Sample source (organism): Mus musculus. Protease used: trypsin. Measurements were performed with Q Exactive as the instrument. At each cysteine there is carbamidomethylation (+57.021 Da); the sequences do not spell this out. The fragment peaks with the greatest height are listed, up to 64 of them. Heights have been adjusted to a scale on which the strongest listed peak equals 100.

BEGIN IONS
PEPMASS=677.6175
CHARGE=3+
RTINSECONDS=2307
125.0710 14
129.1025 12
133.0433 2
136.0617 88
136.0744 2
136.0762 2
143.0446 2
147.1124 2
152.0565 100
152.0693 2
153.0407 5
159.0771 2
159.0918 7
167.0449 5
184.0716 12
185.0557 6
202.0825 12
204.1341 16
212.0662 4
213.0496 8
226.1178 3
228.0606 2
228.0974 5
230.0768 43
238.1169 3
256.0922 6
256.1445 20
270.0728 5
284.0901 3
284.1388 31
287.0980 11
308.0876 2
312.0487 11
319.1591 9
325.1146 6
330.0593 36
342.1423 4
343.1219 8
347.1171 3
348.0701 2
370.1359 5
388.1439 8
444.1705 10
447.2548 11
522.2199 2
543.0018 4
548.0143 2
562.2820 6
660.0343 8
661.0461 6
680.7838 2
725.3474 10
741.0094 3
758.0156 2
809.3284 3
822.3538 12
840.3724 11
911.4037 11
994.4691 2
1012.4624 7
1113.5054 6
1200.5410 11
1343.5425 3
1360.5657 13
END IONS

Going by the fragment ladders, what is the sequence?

Neutral mass 2029.831 Da (precursor m/z 677.6175, 3+).

y series, C-terminal residue first, counted from water plus a proton (19.018):
y1 147.1124: +128.0946 = K
y2 204.1341: +57.0217 = G
y3 319.1591: +115.0250 = D
y4 447.2548: +128.0957 = K
y5 562.2820: +115.0272 = D
y6 725.3474: +163.0654 = Y
y7 840.3724: +115.0250 = D
y8 911.4037: +71.0313 = A
y9 1012.4624: +101.0587 = T
y10 1113.5054: +101.0430 = T
y11 1200.5410: +87.0356 = S
y12 1360.5657: +160.0247 = C(+57.02)
Beyond the last y ion, up to the whole peptide (MH+): 670.27 = a gap of unknown composition

Take a proton (1.007) as the start and read the b series from the N-terminus:
b2 230.0768: +229.0695 = possibly D + N (order not shown)
b3 287.0980: +57.0212 = G
b4 388.1439: +101.0459 = T

Between the cleavages of b 388.1439 and y 1360.5657, by the precursor mass: 283.14 = possibly P + W (order not shown)

Combined: [229.0695]GT[283.14]CSTTADYDKDGK. These steps give only the mass of each gap.

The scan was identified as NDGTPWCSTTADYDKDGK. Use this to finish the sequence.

ND weighs 229.070, for the gap of 229.0695.
PW weighs 283.132, for the gap of 283.14.
Peptide mass: 2029.832 Da (calculated).

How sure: 0.99
Identified fragments: {"y1-H2O": 129.1025, "C(cam) immonium": 133.0433, "Y immonium": 136.0762, "y1": 147.1124, "W immonium": 159.0918, "a2": 202.0825, "y2": 204.1341, "b2-H2O": 212.0662, "b2-NH3": 213.0496, "b2": 230.0768, "b3-NH3": 270.0728, "b3": 287.0980, "y3": 319.1591, "b4-H2O": 370.1359, "b4": 388.1439, "int(PWC)": 444.1705, "y4": 447.2548, "int(DYDK)": 522.2199, "y5": 562.2820, "y12++": 680.7838, "y6": 725.3474, "y14++": 822.3538, "y7": 840.3724, "y8": 911.4037, "y9": 1012.4624, "y10": 1113.5054, "y11": 1200.5410, "y12-NH3": 1343.5425, "y12": 1360.5657}